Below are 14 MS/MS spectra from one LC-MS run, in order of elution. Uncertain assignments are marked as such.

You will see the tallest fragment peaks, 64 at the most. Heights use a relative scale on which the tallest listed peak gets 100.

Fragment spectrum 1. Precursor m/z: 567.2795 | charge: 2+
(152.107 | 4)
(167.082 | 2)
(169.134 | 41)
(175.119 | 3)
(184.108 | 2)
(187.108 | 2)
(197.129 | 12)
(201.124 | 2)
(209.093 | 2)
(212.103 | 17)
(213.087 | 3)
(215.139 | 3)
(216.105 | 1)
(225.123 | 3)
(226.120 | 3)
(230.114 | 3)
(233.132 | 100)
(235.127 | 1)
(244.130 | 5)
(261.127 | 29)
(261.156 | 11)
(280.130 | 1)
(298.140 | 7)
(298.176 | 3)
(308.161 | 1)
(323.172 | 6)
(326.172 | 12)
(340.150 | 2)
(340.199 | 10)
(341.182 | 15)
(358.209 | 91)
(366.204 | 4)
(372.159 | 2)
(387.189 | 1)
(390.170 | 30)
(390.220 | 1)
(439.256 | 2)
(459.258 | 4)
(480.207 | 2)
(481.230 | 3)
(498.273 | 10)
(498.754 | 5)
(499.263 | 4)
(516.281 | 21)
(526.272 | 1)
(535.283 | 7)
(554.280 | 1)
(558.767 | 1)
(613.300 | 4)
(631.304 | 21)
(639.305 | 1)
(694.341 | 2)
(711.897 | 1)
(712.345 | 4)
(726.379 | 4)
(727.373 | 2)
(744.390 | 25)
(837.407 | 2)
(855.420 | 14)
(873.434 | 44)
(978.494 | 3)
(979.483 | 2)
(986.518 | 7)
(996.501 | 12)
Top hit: no peptide assigned

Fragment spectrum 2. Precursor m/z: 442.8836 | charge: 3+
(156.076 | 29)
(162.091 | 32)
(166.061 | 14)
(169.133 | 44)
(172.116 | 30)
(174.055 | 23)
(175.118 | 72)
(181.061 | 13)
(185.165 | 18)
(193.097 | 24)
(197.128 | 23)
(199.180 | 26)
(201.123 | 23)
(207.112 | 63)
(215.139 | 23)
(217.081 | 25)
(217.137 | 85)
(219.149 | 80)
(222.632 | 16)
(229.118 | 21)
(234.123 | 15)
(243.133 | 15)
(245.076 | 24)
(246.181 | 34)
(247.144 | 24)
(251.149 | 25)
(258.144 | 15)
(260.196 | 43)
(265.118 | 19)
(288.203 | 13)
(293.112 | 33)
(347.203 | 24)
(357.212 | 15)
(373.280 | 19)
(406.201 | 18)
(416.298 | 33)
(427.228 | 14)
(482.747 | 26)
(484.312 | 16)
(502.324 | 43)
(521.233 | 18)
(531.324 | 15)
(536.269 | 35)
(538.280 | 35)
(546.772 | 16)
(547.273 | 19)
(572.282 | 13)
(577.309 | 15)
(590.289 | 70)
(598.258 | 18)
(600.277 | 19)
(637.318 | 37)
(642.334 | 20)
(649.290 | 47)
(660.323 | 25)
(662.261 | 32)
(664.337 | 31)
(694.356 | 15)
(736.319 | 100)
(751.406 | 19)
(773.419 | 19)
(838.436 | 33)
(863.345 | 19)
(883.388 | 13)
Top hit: FSQALAQDPATR plus a sodium ion in place of a proton (+21.982 Da), site not determined (90%)
Fragment matches: 175.118: y1 | 207.112: a2 | 222.632: y4²⁺ | 347.203: y3 | 427.228: y4-NH3 | 482.747: y9²⁺ | 546.772: y10²⁺ | 547.273: y10²⁺ M+1 | 590.289: y11²⁺ | 883.388: b8

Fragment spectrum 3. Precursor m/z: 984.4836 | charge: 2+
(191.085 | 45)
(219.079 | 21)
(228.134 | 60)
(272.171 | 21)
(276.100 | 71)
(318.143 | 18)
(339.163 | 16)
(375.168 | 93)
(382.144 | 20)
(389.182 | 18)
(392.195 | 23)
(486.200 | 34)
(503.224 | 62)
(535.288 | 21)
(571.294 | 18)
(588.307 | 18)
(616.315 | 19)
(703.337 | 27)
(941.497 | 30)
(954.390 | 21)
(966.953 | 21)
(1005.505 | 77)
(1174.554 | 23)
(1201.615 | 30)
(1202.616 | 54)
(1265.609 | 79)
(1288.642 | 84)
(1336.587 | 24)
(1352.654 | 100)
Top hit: AGVM(+15.99)QISPYPTSNTVQMK (90%)
Calculated monoisotopic mass: 1966.9492 Da
Explained intensity: 57%
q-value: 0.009
Order not fixed by the main ion series: A1-V3, P8-Y9, P10-K18
Fragment matches: 228.134: b3 | 276.100: M(+15.99)Q internal | 375.168: b4 | 389.182: y3-NH3 | 486.200: b5-NH3 | 503.224: b5 | 588.307: y5-H2O | 616.315: b6 | 703.337: b7 | 1005.505: y9 | 1265.609: y11 | 1352.654: y12

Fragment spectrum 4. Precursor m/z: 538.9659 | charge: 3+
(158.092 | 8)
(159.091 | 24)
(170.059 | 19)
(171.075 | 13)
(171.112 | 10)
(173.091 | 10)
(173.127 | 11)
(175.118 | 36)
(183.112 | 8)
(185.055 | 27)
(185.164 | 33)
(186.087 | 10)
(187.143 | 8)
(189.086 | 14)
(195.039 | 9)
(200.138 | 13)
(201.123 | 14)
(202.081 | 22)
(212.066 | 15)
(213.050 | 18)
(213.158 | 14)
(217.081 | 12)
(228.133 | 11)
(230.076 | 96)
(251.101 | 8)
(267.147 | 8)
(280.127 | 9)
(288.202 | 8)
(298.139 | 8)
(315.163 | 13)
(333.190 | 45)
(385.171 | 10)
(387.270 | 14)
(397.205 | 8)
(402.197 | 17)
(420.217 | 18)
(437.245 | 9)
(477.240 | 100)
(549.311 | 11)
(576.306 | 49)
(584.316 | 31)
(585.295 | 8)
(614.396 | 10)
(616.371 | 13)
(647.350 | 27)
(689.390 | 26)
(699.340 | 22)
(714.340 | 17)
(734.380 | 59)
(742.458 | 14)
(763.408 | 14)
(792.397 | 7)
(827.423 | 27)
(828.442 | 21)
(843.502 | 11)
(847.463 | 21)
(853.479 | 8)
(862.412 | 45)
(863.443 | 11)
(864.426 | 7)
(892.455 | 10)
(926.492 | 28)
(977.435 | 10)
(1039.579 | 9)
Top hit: KNQVDELVLVGGSTR (90%)
Calculated monoisotopic mass: 1613.8737 Da
Explained intensity: 28%
Order not fixed by the main ion series: K1-D5, G12-T14
Fragment matches: 158.092: y1-NH3 | 175.118: y1 | 202.081: GGS internal | 420.217: y4 | 477.240: y5 | 576.306: y6 | 585.295: b5 | 689.390: y7 | 714.340: b6 | 827.423: b7 | 926.492: b8 | 1039.579: b9

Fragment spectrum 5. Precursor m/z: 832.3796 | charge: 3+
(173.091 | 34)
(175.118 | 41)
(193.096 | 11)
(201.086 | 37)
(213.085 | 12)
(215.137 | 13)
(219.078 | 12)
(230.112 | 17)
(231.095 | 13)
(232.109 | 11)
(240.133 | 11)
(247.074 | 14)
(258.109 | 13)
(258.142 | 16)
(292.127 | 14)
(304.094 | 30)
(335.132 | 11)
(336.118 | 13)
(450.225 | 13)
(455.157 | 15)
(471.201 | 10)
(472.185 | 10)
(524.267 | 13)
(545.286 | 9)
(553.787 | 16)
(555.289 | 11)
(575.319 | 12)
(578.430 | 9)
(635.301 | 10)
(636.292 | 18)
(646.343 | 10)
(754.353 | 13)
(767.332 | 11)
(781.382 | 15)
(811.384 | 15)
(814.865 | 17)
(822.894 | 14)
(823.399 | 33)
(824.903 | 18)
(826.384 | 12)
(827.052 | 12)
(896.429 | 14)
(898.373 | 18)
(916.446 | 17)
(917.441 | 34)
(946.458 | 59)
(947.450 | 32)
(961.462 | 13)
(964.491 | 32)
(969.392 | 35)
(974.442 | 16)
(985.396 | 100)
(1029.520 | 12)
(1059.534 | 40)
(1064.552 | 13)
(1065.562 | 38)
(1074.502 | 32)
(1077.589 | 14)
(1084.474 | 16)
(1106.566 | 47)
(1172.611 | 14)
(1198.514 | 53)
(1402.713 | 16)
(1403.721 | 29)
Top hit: TLAEYLRDM(+15.99)GMNVSMMADSTSR (55%) or TLAEYLRDMGM(+15.99)NVSMMADSTSR (30%)
The site of the modification is ambiguous.
Fragment matches for the first candidate: 175.118: y1 | 215.137: b2 | 450.225: y4 | 636.292: y6 | 767.332: y7 | 898.373: y8 | 985.396: y9 | 1084.474: y10 | 1198.514: y11

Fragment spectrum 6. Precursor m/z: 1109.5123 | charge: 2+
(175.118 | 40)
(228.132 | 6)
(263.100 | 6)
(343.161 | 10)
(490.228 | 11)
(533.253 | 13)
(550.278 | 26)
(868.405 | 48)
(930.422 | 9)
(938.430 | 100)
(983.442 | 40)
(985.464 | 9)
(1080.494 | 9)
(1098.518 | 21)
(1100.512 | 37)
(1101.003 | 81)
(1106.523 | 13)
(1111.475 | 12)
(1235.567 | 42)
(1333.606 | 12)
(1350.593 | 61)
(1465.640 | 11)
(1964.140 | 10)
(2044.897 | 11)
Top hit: GGLDFLKDDENINSQPFMR + a sodium ion in place of a proton (+21.982 Da) (site open) (40%) or another sequence or form (60%)
Fragment matches: 175.118: y1 | 228.132: b3 | 263.100: DF internal | 343.161: b4 | 490.228: b5 | 533.253: y4-NH3 | 550.278: y4 | 868.405: b8 | 938.430: y15²⁺ | 983.442: b9 | 1100.512: prec-H2O²⁺ | 1101.003: prec-NH3²⁺ | 1106.523: y9 | 1235.567: y10 | 1333.606: y11-NH3 | 1350.593: y11

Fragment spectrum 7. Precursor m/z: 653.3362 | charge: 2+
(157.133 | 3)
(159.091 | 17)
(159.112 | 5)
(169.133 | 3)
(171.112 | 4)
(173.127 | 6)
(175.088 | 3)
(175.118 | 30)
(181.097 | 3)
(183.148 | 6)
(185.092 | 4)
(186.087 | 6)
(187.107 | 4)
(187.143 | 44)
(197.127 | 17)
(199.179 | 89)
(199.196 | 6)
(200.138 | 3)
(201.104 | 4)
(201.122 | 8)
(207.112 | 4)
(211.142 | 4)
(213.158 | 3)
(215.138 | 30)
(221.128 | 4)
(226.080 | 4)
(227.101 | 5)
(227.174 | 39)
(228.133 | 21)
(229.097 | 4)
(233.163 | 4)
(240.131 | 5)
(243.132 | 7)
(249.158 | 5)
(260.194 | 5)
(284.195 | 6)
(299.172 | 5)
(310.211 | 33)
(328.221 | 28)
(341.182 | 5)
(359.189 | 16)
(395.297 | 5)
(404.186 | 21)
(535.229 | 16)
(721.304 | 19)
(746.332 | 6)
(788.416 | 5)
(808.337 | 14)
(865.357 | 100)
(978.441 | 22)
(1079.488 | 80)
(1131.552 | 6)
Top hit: LLTLGSWMGGDR (50%) or LITLGSWMGGDR (50%)
The sequence fits with Ile and with Leu.
Fragment matches for the first candidate: 159.091: imm. W | 171.112: LG internal | 175.118: y1 | 187.143: LT-CO internal | 197.127: LT-H2O internal | 199.179: a2 | 215.138: LT internal | 227.174: b2 | 310.211: b3-H2O | 328.221: b3 | 359.189: TLGS internal | 404.186: y4 | 535.229: y5 | 721.304: y6 | 808.337: y7 | 865.357: y8 | 978.441: y9 | 1079.488: y10 | 1131.552: b11

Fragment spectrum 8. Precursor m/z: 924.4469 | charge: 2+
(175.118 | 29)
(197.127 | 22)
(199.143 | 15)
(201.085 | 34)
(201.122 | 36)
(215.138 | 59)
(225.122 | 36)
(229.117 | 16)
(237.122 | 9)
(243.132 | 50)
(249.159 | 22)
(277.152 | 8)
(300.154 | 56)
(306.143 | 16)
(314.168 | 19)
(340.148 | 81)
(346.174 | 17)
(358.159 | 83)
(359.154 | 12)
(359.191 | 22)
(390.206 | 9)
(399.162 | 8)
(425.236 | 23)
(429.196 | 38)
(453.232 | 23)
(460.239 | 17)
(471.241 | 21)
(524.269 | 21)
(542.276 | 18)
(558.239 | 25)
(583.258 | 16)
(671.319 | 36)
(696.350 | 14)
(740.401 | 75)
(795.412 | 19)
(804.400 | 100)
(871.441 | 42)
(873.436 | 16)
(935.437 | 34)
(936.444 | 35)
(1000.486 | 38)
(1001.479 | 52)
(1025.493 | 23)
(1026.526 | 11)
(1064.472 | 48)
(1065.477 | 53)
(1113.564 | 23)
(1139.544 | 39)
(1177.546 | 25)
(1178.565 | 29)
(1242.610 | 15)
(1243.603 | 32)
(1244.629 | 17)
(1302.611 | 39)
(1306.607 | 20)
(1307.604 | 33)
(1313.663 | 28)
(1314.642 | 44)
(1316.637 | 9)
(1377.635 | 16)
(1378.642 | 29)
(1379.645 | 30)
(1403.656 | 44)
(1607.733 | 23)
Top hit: ELDIAEVE(+14.02)MPGLM(+15.99)NTR (20%) or ELDIAE(+14.02)VEMPGLM(+15.99)NTR (20%) or another sequence or form (60%)
The site of the modification is ambiguous.
Fragment matches for the first candidate: 175.118: y1 | 215.138: a2 | 225.122: b2-H2O | 243.132: b2 | 300.154: DIA internal | 314.168: IAE internal | 340.148: b3-H2O | 358.159: b3 | 390.206: y3 | 429.196: DIAE internal | 453.232: b4-H2O | 471.241: b4 | 524.269: b5-H2O | 542.276: b5 | 671.319: b6 | 740.401: y7-CH4SO | 804.400: y7 | 871.441: y8-CH4SO | 935.437: y8 | 936.444: y8 M+1 | 1113.564: y10-CH4SO | 1242.610: y11-CH4SO | 1306.607: y11 | 1377.635: y12

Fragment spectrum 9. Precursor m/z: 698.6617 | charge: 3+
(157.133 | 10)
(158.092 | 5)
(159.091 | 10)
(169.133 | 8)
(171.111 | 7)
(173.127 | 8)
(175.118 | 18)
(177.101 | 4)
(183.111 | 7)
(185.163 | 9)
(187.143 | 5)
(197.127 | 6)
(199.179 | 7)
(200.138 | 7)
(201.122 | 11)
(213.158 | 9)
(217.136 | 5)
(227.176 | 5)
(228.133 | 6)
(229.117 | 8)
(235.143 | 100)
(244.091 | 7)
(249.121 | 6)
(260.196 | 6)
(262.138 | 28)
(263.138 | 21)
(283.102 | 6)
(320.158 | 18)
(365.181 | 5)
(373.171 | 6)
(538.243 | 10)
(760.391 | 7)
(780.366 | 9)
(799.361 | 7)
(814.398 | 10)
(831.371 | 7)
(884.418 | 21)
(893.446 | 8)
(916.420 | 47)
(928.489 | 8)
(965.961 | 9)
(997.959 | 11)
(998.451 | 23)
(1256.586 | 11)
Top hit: VYGLDQVM(+15.99)AGELLEFEDK with a sodium ion in place of a proton (+21.982 Da) (unlocalised) (40%) or another sequence or form (60%)
Fragment matches: 171.111: GL internal | 199.179: LL-CO internal | 200.138: QV-CO internal | 227.176: LL internal | 228.133: QV internal | 235.143: a2 | 262.138: y2 | 263.138: b2 | 320.158: b3 | 373.171: y3-H2O | 538.243: y4 | 780.366: y6 | 799.361: y14-CH4SO²⁺ | 831.371: y14²⁺ | 884.418: y16-CH4SO²⁺ | 893.446: y7 | 916.420: y16²⁺ | 997.959: y17²⁺

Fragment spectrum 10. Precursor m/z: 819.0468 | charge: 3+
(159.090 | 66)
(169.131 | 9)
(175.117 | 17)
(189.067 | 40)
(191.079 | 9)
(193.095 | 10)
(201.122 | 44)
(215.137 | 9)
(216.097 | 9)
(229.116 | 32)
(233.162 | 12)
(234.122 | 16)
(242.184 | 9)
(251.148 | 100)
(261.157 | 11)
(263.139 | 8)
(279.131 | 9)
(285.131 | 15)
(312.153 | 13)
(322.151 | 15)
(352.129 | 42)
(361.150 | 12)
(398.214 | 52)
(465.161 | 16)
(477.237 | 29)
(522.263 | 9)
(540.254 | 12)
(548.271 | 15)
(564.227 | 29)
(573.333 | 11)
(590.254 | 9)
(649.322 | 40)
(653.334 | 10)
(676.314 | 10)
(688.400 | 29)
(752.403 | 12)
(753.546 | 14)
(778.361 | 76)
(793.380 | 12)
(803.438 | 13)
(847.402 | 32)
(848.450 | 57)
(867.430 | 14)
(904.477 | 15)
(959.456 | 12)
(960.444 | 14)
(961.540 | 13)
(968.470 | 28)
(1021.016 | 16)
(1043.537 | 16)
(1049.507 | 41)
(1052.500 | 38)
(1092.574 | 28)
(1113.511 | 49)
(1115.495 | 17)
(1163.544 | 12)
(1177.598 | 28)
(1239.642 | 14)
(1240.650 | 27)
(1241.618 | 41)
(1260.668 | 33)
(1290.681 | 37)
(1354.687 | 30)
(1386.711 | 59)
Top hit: MGYWDADYQIKDTDVLAM(+15.99)FR as its M+1 isotope (90%)
Calculated monoisotopic mass: 2453.1032 Da
Explained intensity: 16%
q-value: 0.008
Order not fixed by the main ion series: M1-G2, W4-D12, A17-F19
Fragment matches: 159.090: imm. W | 175.117: y1 | 189.067: b2 | 352.129: b3 | 540.254: y4 | 653.334: y5 | 752.403: y6 | 867.430: y7 | 904.477: y8-CH4SO | 968.470: y8

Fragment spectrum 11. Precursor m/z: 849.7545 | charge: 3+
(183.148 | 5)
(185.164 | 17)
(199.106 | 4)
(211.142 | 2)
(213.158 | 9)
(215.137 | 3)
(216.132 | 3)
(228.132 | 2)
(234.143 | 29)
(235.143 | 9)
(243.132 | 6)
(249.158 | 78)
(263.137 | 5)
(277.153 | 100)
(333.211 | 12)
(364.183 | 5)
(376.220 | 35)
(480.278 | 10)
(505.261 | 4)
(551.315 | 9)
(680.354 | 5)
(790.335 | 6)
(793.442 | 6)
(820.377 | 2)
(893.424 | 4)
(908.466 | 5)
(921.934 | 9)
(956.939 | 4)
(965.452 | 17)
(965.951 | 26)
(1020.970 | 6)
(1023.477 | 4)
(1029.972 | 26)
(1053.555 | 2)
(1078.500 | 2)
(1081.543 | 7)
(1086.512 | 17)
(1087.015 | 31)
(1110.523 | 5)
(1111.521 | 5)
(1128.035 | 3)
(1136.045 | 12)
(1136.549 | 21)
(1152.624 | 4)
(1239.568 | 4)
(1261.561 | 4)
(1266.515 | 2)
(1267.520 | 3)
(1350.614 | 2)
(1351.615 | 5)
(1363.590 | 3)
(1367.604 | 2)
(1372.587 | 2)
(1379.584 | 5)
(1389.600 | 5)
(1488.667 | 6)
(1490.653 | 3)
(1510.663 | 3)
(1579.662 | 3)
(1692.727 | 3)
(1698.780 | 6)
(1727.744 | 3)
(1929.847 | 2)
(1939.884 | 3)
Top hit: VLYEMEGVPESVAREAFELAASK + a sodium ion in place of a proton (+21.982 Da) (site open) (40%) or another sequence or form (60%)
Fragment matches: 185.164: a2 | 213.158: b2 | 216.132: y2-H2O | 234.143: y2 | 376.220: b3 | 505.261: b4 | 956.939: b17-NH3²⁺ | 965.452: b17²⁺ | 965.951: b17²⁺ M+1 | 1020.970: b18-H2O²⁺ | 1029.972: b18²⁺ | 1086.512: b19²⁺ | 1087.015: b19²⁺ M+1

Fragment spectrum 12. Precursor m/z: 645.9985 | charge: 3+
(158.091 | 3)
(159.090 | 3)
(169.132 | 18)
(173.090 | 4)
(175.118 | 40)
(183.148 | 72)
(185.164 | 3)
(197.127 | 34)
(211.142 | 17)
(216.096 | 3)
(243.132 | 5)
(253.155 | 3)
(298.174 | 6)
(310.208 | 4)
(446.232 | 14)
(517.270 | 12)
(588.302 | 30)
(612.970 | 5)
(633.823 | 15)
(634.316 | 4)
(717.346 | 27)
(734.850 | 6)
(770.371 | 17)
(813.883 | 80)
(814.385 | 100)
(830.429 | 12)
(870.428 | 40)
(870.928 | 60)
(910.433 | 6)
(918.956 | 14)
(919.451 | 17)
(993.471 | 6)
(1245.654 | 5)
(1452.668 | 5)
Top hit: VPISASDVAMLLEAAGVDR and a sodium ion in place of a proton (+21.982 Da), position not fixed by the fragments (90%)
Fragment matches: 158.091: y1-NH3 | 169.132: a2 | 175.118: y1 | 183.148: PI-CO internal | 197.127: b2 | 211.142: PI internal | 243.132: LE internal | 298.174: PIS internal | 310.208: b3 | 446.232: y4 | 517.270: y5 | 588.302: y6 | 612.970: y18³⁺ | 717.346: y7 | 734.850: y14²⁺ | 770.371: y15²⁺ | 813.883: y16²⁺ | 814.385: y16²⁺ M+1 | 830.429: y8 | 870.428: y17²⁺ | 870.928: y17²⁺ M+1 | 910.433: y18-NH3²⁺ | 918.956: y18²⁺ | 919.451: y18²⁺ M+1 | 993.471: b10

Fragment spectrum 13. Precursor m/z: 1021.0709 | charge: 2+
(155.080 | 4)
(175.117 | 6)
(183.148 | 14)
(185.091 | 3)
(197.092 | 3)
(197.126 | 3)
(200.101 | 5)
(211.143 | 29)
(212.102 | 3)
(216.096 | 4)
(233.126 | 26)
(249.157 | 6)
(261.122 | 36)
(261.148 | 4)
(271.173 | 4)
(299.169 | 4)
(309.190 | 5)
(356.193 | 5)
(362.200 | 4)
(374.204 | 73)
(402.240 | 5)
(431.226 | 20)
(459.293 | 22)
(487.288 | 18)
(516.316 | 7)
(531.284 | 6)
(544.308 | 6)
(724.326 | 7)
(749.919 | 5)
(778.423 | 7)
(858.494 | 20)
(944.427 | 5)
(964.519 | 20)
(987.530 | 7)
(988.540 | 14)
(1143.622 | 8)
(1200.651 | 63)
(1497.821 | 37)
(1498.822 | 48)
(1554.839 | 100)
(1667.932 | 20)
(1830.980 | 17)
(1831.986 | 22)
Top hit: IPYIGPSLGGVETLVE(+14.02)QVR (20%) or IPYIGPSLGGVE(+14.02)TLVEQVR (10%) or another sequence or form (70%)
The site of the modification is ambiguous.
Fragment matches for the first candidate: 155.080: GP internal | 175.117: y1 | 183.148: a2 | 185.091: PS internal | 211.143: b2 | 233.126: PY-CO internal | 261.122: PY internal | 356.193: b3-H2O | 374.204: b3 | 402.240: y3 | 431.226: PYIG internal | 459.293: a4 | 487.288: b4 | 516.316: a5 | 544.308: b5 | 858.494: y7 | 964.519: y18²⁺ | 987.530: y8 | 1143.622: y10 | 1200.651: y11 | 1497.821: y14 | 1498.822: y14 M+1 | 1554.839: y15 | 1667.932: y16 | 1830.980: y17 | 1831.986: y17 M+1

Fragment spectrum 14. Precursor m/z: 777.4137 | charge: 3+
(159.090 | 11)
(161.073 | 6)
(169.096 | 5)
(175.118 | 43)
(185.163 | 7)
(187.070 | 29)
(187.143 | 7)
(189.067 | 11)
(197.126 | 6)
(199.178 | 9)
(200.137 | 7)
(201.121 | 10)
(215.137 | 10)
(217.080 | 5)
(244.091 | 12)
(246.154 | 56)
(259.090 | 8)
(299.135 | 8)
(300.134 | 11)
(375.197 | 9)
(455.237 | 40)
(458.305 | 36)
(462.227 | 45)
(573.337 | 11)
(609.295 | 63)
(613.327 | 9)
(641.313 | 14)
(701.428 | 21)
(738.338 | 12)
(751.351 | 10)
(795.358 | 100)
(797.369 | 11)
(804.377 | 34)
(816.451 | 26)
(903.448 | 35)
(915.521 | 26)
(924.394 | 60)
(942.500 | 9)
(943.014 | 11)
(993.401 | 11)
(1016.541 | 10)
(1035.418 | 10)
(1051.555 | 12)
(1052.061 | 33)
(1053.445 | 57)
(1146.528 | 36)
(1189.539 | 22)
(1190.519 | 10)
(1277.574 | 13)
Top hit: MPAFFETFPVILVDKDGIIR and a sodium ion in place of a proton (+21.982 Da), position not fixed by the fragments (90%)
Fragment matches: 175.118: y1 | 300.134: b3 | 458.305: y4 | 573.337: y5 | 701.428: y6 | 816.451: y7 | 915.521: y8 | 942.500: y16²⁺ | 993.401: b8 | 1051.555: y18²⁺ | 1189.539: b10

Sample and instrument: For digestion, trypsin was used. Mass spectrometer: Q Exactive.